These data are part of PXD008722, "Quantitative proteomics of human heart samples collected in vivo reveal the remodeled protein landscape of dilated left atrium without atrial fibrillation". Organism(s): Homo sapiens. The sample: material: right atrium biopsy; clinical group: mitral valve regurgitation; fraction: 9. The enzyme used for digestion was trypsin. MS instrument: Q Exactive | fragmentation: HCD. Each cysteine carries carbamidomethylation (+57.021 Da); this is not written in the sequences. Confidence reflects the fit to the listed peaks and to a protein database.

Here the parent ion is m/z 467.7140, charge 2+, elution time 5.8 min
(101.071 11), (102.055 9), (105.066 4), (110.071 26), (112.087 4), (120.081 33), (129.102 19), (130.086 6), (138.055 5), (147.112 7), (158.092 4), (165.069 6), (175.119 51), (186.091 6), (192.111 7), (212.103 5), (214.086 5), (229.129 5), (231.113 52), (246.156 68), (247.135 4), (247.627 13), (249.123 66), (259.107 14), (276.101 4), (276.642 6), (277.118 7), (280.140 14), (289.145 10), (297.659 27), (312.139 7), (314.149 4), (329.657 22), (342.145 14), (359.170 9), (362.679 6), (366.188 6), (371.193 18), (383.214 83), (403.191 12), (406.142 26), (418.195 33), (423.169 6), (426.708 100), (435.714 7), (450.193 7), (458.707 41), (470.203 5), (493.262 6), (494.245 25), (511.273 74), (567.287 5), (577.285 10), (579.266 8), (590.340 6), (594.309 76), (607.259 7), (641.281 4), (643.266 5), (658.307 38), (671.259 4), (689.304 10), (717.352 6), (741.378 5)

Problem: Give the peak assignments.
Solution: [(175.12, "y1 +R"), (246.16, "y2 +A"), (383.21, "y3 +H"), (511.27, "y4 +Q"), (658.31, "y5 +M(ox)"), (329.66, "y5^2"), (403.19, "y6^2 +F"), (277.12, "b2 +EF"), (158.09, "y1-NH3"), (229.13, "y2-NH3"), (366.19, "y3-NH3"), (493.26, "y4-H2O"), (494.25, "y4-NH3"), (247.63, "y4-NH3^2"), (594.31, "y5-CH4SO"), (641.28, "y5-NH3"), (297.66, "y5-CH4SO^2"), (741.38, "y6-CH4SO"), (371.19, "y6-CH4SO^2"), (259.11, "b2-H2O"), (406.14, "b3-H2O"), (671.26, "b5-H2O"), (102.06, "a1"), (249.12, "a2"), (435.71, "prec-CH4SO^2"), (458.71, "prec-H2O^2"), (276.10, "internal-M(ox)Q"), (423.17, "internal-FM(ox)Q"), (101.07, "immonium Q"), (110.07, "immonium H"), (112.09, "immonium R-NH3"), (120.08, "immonium F")]

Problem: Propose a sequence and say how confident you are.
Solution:
1) EFM(ox)QHAR, 0.99